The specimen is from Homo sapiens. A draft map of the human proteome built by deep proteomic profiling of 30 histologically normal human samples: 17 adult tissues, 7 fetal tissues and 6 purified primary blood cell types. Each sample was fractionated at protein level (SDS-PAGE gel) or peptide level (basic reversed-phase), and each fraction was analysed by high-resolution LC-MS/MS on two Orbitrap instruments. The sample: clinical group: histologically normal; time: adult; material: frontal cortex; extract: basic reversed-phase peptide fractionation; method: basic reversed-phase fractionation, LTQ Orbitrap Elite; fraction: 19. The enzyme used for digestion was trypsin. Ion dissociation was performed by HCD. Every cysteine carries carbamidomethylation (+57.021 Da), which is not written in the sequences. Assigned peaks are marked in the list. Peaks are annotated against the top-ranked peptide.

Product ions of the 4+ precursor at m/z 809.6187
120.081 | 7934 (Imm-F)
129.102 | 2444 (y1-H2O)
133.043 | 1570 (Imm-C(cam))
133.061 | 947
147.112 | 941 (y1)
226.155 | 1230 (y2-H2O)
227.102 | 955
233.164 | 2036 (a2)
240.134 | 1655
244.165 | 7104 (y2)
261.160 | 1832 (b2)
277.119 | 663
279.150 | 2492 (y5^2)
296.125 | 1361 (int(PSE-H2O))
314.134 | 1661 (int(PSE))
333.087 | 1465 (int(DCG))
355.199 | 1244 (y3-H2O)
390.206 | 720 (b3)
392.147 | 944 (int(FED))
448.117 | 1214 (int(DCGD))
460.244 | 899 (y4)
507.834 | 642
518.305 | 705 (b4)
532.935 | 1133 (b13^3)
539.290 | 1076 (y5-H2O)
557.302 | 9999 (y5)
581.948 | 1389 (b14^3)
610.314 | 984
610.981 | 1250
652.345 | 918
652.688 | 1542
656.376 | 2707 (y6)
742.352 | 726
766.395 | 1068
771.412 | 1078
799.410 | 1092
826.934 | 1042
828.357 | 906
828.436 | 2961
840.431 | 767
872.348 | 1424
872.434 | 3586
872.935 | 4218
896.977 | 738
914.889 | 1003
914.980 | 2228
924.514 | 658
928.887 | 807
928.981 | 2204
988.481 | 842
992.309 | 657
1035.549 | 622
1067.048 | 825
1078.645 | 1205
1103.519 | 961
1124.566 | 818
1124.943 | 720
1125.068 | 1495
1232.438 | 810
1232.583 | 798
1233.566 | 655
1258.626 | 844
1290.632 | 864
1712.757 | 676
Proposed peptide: FLEKYKDSAQRDDM[+15.9949]IFEDCGDVPSEPK
Certainty: fairly confident
Modifications: oxidation on M14
Monoisotopic mass: 3234.4485 Da
Mass error: -0.9 ppm
Matched intensity: 53%
Bonds covered: 10 of 26
From protein: Sodium/potassium-transporting ATPase subunit beta-1 (ATP1B1, P05026)
Residues: 108-134
Organism: Homo sapiens
Precursor neutral mass: 3234.446 Da
Stretches of unproven order: F1-L2, Y5-D13, I15-D21, S24-E25